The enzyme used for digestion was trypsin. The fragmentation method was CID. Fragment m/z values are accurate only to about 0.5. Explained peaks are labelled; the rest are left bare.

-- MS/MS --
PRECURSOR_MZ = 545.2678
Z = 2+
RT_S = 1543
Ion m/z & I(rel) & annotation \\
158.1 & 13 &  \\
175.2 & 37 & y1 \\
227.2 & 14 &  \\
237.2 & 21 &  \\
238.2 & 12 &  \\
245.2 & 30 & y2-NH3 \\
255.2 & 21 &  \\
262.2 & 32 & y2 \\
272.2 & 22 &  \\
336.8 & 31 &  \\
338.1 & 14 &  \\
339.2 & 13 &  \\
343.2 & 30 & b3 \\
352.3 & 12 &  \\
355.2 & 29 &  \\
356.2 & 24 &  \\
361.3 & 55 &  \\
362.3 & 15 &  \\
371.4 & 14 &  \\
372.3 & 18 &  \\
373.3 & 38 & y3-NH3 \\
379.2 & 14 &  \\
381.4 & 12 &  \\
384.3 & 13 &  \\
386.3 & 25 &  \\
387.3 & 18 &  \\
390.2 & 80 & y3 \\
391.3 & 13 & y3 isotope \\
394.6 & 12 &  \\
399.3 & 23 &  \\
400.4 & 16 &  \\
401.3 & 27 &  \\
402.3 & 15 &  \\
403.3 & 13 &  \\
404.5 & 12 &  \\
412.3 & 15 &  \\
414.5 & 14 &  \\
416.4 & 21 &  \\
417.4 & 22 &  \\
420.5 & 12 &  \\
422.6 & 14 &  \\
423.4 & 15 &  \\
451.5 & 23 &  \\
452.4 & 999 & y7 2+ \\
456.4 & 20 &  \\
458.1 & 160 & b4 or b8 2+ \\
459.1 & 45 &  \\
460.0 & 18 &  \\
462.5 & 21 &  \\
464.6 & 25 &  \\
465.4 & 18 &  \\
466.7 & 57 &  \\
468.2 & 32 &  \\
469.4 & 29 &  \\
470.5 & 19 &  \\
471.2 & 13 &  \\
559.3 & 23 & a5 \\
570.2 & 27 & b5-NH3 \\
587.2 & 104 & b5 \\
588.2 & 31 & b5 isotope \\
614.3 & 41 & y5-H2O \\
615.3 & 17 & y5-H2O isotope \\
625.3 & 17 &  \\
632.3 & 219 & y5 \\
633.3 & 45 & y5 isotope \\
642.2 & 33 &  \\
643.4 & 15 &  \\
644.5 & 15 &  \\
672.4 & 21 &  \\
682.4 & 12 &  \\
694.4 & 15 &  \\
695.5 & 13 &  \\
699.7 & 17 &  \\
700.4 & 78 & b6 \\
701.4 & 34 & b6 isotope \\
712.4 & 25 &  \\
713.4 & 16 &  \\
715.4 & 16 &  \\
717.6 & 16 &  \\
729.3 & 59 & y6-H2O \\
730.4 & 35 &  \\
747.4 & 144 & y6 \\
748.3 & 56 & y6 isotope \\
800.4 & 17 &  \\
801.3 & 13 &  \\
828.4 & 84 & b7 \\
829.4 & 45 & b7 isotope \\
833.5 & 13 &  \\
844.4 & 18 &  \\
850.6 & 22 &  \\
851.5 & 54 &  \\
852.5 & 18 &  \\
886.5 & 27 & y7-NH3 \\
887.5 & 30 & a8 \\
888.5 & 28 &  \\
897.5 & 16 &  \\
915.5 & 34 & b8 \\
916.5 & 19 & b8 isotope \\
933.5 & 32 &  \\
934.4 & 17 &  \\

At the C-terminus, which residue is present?
R, that is, arginine.

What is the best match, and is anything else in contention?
{"ADRDEIQSR": "confident, 99%"}

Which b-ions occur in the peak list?
b3, b5, b6, b7 and b8.